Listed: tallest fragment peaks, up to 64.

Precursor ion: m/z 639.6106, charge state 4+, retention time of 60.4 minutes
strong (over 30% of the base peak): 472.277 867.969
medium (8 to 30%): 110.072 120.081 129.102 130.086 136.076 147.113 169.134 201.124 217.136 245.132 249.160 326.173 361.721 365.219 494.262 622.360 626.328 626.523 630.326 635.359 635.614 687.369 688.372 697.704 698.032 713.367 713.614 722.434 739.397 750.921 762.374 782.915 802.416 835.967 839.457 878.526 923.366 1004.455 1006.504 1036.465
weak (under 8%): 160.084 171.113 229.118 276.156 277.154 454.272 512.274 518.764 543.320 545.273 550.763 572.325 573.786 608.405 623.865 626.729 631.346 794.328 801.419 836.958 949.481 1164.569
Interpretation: GIRPAINVGLSVSRVGSAAQTRAM[Oxidation]K
ID confidence: probable, 90%
Also possible: none
Calculated monoisotopic mass: 2554.4126 Da | Precursor mass error: +0.3 ppm | Backbone bonds with an ion: 8 of 24 | Protein match: ATP synthase F(1) complex subunit alpha, mitochondrial (Atp5f1a, Q03265) | Protein positions: 403-427 | Neutral mass: 2554.413 Da
Peak identities: {"129.102": "y1-H2O", "130.086": "y1-NH3", "147.113": "y1", "171.113": "b2", "361.721": "b7^2+", "518.764": "y10^2+", "623.865": "b13-H2O^2+", "635.359": "parent-NH3^4+", "635.614": "parent-NH3^4+ M+1", "722.434": "b7", "739.397": "y14^2+", "750.921": "y15-CH4SO^2+", "782.915": "y15^2+", "835.967": "y17-CH4SO^2+", "839.457": "y16^2+", "867.969": "y17^2+", "878.526": "b9"}

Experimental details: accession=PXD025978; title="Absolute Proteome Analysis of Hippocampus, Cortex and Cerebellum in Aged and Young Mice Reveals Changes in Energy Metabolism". Taxon: Mus musculus. Sample conditions: strain: C57BL/10J; extract: SDS lysate, MED FASP LysC and trypsin digest. The proteins were cleaved with trypsin. Mass spectrometer: Q Exactive HF. Fragmentation method: HCD.